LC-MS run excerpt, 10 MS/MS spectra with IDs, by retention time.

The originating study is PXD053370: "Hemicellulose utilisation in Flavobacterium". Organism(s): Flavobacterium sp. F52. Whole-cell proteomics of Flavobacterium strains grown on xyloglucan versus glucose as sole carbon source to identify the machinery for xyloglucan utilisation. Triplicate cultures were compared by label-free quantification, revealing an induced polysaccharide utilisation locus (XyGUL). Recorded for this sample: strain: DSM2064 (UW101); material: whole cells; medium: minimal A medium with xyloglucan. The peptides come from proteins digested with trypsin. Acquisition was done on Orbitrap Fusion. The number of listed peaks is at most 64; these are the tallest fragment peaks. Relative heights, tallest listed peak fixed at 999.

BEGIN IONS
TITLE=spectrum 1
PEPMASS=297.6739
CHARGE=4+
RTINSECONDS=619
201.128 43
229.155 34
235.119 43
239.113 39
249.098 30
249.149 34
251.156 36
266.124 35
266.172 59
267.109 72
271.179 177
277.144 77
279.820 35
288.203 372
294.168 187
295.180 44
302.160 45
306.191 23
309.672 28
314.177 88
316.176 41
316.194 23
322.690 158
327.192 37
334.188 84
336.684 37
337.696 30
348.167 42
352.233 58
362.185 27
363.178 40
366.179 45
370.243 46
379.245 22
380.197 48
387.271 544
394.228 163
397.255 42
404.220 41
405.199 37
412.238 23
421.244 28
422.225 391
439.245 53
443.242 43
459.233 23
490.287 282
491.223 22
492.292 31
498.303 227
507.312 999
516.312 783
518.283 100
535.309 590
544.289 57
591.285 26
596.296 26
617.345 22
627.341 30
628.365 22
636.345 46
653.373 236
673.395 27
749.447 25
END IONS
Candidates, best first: {"RHQLHEVIR": "99%"}
Share of listed intensity explained: 76%; Precursor neutral mass: 1186.666 Da; Stretches of unproven order: R1-H2, I8-R9
Peak identities: 239.113 (int HE-CO), 249.098 (int HE-H2O), 266.124 (int HQ), 266.172 (a2), 267.109 (int HE), 271.179 (y2-NH3), 277.144 (b2-NH3), 288.203 (y2), 294.168 (b2), 327.192 (y5²⁺), 336.684 (b5²⁺), 348.167 (int HEV-H2O), 366.179 (int HEV), 370.243 (y3-NH3), 387.271 (y3), 394.228 (a3), 404.220 (b3-H2O), 405.199 (b3-NH3), 422.225 (b3), 439.245 (y7-NH3²⁺), 498.303 (y4-H2O), 507.312 (a4), 516.312 (y4), 518.283 (b4-NH3), 535.309 (b4), 636.345 (y5-NH3), 653.373 (y5)

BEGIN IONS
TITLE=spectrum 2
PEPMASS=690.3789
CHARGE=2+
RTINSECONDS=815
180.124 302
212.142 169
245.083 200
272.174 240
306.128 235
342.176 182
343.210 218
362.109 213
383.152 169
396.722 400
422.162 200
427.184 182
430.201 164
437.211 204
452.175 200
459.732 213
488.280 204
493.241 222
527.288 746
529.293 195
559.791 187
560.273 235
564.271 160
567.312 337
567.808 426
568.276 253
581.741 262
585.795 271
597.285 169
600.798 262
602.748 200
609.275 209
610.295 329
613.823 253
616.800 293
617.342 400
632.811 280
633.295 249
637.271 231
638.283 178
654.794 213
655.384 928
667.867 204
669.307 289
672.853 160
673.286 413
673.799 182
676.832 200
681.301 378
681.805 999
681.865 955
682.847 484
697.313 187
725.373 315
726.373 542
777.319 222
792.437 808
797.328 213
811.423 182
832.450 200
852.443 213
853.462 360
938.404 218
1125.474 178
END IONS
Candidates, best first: {"FVNNLHKPSAPR": "99%"}
Share of listed intensity explained: 29%; Precursor neutral mass: 1378.743 Da; Stretches of unproven order: F1-V2, N3-L5, P8-S9, P11-R12
Peak identities: 272.174 (y2), 342.176 (int NNL), 343.210 (y3), 396.722 (y7²⁺), 527.288 (y5), 567.312 (y10²⁺), 655.384 (y6), 681.865 (p-NH3²⁺), 725.373 (b6), 792.437 (y7), 853.462 (b7)

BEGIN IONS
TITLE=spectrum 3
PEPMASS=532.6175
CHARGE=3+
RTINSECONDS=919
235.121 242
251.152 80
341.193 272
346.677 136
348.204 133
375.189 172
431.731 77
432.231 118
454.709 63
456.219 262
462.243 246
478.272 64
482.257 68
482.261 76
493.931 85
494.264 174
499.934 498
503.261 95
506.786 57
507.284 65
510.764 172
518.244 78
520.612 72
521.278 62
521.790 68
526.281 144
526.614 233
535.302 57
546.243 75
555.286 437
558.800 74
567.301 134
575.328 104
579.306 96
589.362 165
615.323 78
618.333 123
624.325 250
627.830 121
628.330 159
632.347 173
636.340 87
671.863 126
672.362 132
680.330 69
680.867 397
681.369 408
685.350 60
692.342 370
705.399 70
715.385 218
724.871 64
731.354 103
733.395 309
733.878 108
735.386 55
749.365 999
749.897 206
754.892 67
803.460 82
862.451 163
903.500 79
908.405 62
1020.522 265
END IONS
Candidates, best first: {"PHLNIGTIGHVDHGK via the M+1 peak": "90%"}
Share of listed intensity explained: 79%; Precursor neutral mass: 1594.831 Da (M+1 peak); Stretches of unproven order: H13-G14
Peak identities: 235.121 (b2), 251.152 (int HL), 341.193 (y3), 346.677 (y6²⁺), 348.204 (b3), 375.189 (y7²⁺), 431.731 (y8²⁺), 432.231 (y8²⁺ M+1), 456.219 (y4), 462.243 (b4), 478.272 (int HLNI), 482.257 (y9²⁺), 499.934 (y14³⁺), 510.764 (y10²⁺), 526.281 (p-H2O³⁺), 526.614 (p-NH3³⁺), 555.286 (y5), 558.800 (y11-NH3²⁺), 567.301 (y11²⁺), 575.328 (b5), 615.323 (b6-NH3), 624.325 (y12²⁺), 627.830 (b12²⁺), 628.330 (b12²⁺ M+1), 632.347 (b6), 671.863 (y13-H2O²⁺), 672.362 (y13-NH3²⁺), 680.867 (y13²⁺), 681.369 (y13²⁺ M+1), 692.342 (y6), 705.399 (a7), 715.385 (b7-H2O), 724.871 (b14²⁺), 731.354 (y7-H2O), 733.395 (b7), 749.365 (y7), 862.451 (y8), 903.500 (b9), 1020.522 (y10)

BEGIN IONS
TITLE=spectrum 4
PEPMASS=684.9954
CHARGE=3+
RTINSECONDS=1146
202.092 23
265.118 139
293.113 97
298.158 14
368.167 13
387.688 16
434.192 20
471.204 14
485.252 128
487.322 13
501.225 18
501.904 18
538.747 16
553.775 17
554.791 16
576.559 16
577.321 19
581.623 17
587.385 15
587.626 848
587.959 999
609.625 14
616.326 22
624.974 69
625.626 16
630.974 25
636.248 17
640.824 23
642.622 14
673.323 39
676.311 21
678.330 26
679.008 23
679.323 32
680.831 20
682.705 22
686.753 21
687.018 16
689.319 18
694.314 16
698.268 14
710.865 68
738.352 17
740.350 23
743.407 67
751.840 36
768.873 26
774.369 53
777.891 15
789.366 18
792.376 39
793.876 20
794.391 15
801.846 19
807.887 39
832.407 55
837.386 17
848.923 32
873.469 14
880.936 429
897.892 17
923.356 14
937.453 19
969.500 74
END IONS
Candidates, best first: {"YEPGADWKHPEGPQSNIK": "90%"}
Share of listed intensity explained: 73%; Precursor neutral mass: 2051.964 Da; Stretches of unproven order: Y1-E2, G4-D6, W7-K8, P10-E11, G12-K18
Peak identities: 265.118 (a2), 293.113 (b2), 485.252 (y9²⁺), 553.775 (y10²⁺), 587.626 (y16³⁺), 587.959 (y16³⁺ M+1), 679.323 (p-NH3³⁺), 710.865 (y12²⁺), 743.407 (y7), 832.407 (y15²⁺), 880.936 (y16²⁺), 969.500 (y9)

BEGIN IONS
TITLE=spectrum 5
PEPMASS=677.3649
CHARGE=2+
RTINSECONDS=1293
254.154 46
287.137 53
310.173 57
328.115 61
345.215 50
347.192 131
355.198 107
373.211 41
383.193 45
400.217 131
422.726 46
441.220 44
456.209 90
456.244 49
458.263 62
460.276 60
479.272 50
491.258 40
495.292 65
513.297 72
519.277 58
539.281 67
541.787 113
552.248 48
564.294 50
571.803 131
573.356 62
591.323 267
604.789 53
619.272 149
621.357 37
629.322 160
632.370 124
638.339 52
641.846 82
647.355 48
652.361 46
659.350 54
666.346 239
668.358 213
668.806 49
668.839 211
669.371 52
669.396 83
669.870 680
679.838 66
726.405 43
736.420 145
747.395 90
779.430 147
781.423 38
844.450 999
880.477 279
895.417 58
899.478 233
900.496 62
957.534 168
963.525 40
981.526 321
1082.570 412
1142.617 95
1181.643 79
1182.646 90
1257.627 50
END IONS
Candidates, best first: {"ATVTTTIFKEDK": "99%"}
Share of listed intensity explained: 33%; Precursor neutral mass: 1352.715 Da; Stretches of unproven order: K9-K12
Peak identities: 254.154 (b3-H2O), 345.215 (a4), 355.198 (b4-H2O), 373.211 (b4), 456.244 (b5-H2O), 519.277 (y4), 541.787 (y9²⁺), 591.323 (y10²⁺), 641.846 (y11²⁺), 666.346 (y5), 668.358 (p-H2O²⁺), 779.430 (y6), 880.477 (y7), 981.526 (y8), 1082.570 (y9), 1181.643 (y10), 1182.646 (y10 M+1)

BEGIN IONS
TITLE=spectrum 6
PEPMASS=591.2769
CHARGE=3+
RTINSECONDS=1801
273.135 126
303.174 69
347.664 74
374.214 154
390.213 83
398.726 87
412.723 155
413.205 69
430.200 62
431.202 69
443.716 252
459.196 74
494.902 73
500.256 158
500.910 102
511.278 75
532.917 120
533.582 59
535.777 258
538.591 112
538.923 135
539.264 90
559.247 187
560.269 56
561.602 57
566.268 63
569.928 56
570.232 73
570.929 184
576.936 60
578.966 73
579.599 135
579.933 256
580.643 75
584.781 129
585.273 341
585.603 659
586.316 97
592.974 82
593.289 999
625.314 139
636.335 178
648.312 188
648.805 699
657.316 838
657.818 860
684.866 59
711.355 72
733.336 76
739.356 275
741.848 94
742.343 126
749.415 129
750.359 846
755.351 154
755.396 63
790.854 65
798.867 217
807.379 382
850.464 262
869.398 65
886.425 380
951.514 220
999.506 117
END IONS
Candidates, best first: {"GTNWQDAIFNNHAQR": "99%"}
Share of listed intensity explained: 69%; Precursor neutral mass: 1770.809 Da; Stretches of unproven order: G1-T2, Q14-R15
Peak identities: 303.174 (y2), 374.214 (y3), 431.202 (a4), 443.716 (y7²⁺), 459.196 (b4), 500.256 (y8²⁺), 511.278 (y4), 535.777 (y9²⁺), 538.591 (y13³⁺), 538.923 (y13³⁺ M+1), 570.232 (b5-NH3), 584.781 (y10-NH3²⁺), 585.273 (p-H2O³⁺), 585.603 (p-NH3³⁺), 593.289 (y10²⁺), 625.314 (y5), 648.312 (y11-H2O²⁺), 648.805 (y11-NH3²⁺), 657.316 (y11²⁺), 657.818 (y11²⁺ M+1), 739.356 (y6), 741.848 (y12-NH3²⁺), 750.359 (y12²⁺), 798.867 (y13-NH3²⁺), 807.379 (y13²⁺), 869.398 (y7-NH3), 886.425 (y7), 999.506 (y8)

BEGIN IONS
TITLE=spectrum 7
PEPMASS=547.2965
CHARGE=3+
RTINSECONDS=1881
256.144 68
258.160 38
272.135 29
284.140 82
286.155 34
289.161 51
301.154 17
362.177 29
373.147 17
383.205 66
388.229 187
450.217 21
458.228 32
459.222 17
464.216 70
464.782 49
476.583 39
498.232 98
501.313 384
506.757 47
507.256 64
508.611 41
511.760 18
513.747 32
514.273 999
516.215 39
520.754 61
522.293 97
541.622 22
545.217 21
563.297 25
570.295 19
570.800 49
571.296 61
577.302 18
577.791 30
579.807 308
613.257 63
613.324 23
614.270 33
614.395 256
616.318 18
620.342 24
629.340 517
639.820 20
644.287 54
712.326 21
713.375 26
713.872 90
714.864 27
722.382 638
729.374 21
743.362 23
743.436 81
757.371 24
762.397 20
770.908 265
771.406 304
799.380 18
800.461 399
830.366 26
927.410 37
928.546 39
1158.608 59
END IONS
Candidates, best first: {"VPWVDDKGEIIVNR": "99%"}
Share of listed intensity explained: 85%; Precursor neutral mass: 1638.868 Da; Stretches of unproven order: N13-R14
Peak identities: 256.144 (int PW-CO), 258.160 (int WV-CO), 272.135 (y2-NH3), 284.140 (int PW), 286.155 (int WV), 289.161 (y2), 383.205 (b3), 388.229 (y3), 464.782 (y8²⁺), 498.232 (int PWVD), 501.313 (y4), 513.747 (b9²⁺), 514.273 (y13³⁺), 522.293 (y9²⁺), 541.622 (p-NH3³⁺), 570.295 (b10²⁺), 570.800 (y10-H2O²⁺), 571.296 (y10-NH3²⁺), 579.807 (y10²⁺), 613.257 (int PWVDD), 614.395 (y5), 620.342 (y11-H2O²⁺), 629.340 (y11²⁺), 712.326 (b6), 713.375 (y12-H2O²⁺), 713.872 (y12-NH3²⁺), 722.382 (y12²⁺), 743.436 (y6), 762.397 (y13-NH3²⁺), 770.908 (y13²⁺), 771.406 (y13²⁺ M+1), 800.461 (y7), 928.546 (y8), 1158.608 (y10)

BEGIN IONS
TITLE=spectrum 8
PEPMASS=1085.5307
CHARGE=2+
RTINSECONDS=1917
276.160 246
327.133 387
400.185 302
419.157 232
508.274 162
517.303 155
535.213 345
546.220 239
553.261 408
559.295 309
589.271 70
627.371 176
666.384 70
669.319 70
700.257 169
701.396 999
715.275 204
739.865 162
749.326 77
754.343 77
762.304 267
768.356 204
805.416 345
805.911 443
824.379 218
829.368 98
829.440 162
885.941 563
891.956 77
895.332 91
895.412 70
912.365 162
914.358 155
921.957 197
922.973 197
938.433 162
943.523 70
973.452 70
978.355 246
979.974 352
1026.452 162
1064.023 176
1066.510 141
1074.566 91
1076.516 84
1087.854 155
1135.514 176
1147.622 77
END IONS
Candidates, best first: {"VNDAYADYLAMNKPSQLTR": "90%"}
Share of listed intensity explained: 30%; Precursor neutral mass: 2169.047 Da; Stretches of unproven order: V1-A4, Y5-Y8, L9-A10, N12-K13, P14-S15, Q16-L17, T18-R19
Peak identities: 276.160 (y2), 400.185 (b4), 517.303 (y4), 546.220 (b5-NH3), 701.396 (y6), 885.941 (y15²⁺), 895.332 (b8-NH3), 912.365 (b8), 943.523 (y8), 1074.566 (y9), 1076.516 (p-H2O²⁺)

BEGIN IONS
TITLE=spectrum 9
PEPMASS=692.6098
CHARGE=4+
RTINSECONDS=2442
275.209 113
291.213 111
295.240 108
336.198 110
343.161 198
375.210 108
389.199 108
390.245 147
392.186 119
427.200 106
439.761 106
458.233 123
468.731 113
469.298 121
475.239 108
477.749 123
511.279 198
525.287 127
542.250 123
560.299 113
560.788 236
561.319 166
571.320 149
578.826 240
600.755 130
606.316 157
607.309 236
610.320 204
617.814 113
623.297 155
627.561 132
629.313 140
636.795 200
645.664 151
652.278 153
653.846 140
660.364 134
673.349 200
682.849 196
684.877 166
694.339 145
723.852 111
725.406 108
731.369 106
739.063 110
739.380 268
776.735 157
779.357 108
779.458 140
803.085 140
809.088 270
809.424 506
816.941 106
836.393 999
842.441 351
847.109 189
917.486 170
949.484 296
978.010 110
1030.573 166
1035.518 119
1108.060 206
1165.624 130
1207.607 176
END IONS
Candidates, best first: {"DINPLMETGIHGIAVSGIITESDEKK": "90%"}
Share of listed intensity explained: 34%; Precursor neutral mass: 2766.410 Da; Stretches of unproven order: D1-I2, M6-E7, T8-I10, H11-S16, G17-I18, T20-E21, S22-E24
Peak identities: 275.209 (y2), 343.161 (b3), 475.239 (y8²⁺), 560.299 (y10²⁺), 606.316 (y5), 776.735 (y22³⁺), 809.088 (y23³⁺), 809.424 (y23³⁺ M+1), 836.393 (y7), 842.441 (y16²⁺), 847.109 (y24³⁺), 949.484 (y8), 978.010 (y19²⁺), 1108.060 (y21²⁺)

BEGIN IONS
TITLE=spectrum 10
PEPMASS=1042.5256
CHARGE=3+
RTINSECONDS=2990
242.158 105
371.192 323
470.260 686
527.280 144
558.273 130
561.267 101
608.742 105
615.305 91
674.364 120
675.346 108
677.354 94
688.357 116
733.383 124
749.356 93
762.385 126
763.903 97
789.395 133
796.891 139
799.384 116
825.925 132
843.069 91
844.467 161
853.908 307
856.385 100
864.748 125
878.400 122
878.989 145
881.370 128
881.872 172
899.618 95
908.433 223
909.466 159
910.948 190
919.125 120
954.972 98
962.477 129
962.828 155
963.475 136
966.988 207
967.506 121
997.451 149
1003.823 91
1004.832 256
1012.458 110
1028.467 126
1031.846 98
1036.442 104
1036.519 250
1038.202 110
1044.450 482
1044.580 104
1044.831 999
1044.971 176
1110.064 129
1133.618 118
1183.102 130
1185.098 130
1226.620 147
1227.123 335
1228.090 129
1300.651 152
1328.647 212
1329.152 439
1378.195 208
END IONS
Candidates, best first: {"IQEVGFSFDGIILNAGAYTHTSIGLGDAMK": "90%"}
Share of listed intensity explained: 36%; Precursor neutral mass: 3124.555 Da; Stretches of unproven order: Q2-E3, F8-I11, A15-K30
Peak identities: 371.192 (b3), 470.260 (b4), 527.280 (b5), 674.364 (b6), 796.891 (y16²⁺), 853.908 (y17²⁺), 919.125 (y27³⁺), 966.988 (y19²⁺), 1004.832 (y29³⁺), 1036.519 (p-H2O³⁺), 1183.102 (y23²⁺), 1226.620 (y24²⁺), 1227.123 (y24²⁺ M+1), 1328.647 (y26²⁺), 1329.152 (y26²⁺ M+1), 1378.195 (y27²⁺)